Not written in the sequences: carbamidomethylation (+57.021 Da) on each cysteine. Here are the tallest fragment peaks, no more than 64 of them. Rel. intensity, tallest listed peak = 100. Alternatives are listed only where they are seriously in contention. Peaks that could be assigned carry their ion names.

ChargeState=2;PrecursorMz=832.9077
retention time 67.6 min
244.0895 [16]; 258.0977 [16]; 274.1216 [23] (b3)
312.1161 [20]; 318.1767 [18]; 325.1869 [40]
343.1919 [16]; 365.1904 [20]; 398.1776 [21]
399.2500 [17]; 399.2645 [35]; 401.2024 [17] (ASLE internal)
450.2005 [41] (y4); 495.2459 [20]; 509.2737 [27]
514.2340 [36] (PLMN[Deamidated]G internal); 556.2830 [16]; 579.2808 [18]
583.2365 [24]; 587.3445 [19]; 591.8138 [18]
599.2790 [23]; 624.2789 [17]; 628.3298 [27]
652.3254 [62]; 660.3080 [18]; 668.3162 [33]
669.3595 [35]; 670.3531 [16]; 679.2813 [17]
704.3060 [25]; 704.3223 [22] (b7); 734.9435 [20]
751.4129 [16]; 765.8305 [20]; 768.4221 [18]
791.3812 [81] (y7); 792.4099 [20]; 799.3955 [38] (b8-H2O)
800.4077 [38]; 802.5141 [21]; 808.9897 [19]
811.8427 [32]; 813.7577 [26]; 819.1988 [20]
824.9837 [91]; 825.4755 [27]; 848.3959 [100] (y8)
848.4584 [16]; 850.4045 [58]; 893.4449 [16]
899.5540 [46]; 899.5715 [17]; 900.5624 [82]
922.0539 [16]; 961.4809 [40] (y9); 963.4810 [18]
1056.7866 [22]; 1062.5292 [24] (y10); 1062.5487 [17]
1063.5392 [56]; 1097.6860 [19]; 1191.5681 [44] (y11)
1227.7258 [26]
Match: AMASLETIGPLMN[Deamidated]GMK (80%)

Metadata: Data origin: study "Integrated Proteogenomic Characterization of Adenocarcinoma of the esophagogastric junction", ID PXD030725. Derived from Homo sapiens. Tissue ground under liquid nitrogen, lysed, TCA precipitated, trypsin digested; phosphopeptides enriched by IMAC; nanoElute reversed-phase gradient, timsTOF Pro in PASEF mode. Sample conditions: material: esophagogastric junction tissue. Digestion enzyme: trypsin.